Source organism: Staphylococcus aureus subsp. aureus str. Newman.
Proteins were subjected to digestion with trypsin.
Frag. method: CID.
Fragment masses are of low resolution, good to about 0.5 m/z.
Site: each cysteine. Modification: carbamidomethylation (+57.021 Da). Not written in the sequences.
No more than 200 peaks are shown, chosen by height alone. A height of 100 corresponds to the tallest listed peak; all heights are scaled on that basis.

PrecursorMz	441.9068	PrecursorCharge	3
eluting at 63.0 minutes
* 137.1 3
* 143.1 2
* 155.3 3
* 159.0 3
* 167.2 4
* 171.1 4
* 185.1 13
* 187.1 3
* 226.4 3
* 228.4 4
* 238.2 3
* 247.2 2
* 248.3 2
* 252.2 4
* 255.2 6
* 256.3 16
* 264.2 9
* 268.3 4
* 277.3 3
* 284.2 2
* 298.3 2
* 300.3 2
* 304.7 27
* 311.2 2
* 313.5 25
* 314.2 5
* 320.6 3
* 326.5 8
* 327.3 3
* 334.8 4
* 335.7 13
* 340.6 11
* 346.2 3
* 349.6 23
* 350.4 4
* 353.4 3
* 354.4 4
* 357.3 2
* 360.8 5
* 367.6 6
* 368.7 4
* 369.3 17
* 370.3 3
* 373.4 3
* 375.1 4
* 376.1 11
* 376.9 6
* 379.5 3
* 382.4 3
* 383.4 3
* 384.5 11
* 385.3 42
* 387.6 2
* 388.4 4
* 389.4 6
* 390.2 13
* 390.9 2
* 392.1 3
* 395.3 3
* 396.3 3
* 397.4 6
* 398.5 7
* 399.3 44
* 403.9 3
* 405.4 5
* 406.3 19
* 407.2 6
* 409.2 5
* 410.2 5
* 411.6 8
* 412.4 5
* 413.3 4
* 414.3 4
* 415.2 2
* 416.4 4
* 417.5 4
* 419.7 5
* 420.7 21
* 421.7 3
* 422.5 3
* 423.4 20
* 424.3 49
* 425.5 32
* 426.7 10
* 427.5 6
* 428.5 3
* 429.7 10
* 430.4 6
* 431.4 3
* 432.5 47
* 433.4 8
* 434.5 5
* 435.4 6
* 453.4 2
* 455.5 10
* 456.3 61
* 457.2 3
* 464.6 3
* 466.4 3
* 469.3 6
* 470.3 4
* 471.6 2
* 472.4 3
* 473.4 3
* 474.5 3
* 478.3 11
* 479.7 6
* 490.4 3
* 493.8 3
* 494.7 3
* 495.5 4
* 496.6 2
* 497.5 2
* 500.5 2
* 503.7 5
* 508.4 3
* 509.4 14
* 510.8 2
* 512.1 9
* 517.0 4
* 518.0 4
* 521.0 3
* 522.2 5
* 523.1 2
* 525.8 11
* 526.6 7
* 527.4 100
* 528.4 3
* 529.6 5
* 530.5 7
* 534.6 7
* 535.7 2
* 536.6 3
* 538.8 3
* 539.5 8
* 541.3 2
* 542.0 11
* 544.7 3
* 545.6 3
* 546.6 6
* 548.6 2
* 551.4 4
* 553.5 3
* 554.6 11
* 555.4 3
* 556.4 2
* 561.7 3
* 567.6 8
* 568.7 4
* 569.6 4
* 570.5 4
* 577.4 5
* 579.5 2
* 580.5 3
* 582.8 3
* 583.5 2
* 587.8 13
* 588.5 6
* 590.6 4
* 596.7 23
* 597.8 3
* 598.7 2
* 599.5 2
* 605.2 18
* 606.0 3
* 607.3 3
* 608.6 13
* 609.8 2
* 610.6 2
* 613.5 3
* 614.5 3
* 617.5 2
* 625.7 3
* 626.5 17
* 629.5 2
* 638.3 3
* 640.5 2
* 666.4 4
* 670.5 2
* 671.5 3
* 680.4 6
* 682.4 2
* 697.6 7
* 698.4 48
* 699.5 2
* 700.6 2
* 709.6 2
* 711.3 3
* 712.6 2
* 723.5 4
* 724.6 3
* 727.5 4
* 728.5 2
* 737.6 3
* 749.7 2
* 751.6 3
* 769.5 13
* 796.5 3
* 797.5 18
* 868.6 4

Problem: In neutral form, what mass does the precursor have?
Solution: A neutral mass of 1322.699 Da follows from (m/z − 1.00728) × 3.

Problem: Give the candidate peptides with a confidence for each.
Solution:
1. MDK(+8)ESVVASLAR(+10), 99%

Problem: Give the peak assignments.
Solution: y1 at 185.1, y2 at 256.3, y3 at 369.3, y4 at 456.3, y5 at 527.4, y5²⁺ at 264.2, y6 at 626.5, y10²⁺ at 539.5, b6 at 698.4, b6²⁺ at 349.6, b7 at 797.5, b7²⁺ at 399.3, b8 at 868.6, b9²⁺ at 478.3, y5-H2O at 509.4, y3 isotope at 370.3, y4 isotope at 457.2, y5 isotope at 528.4, b6 isotope at 699.5

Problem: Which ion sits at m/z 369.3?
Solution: m/z 369.3 is assigned as y3, that is, the last 3 residues (LAR), charge 1+.

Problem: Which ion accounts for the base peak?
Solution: m/z 527.4 is identified as y5, representing the last 5 residues (ASLAR), charge 1+.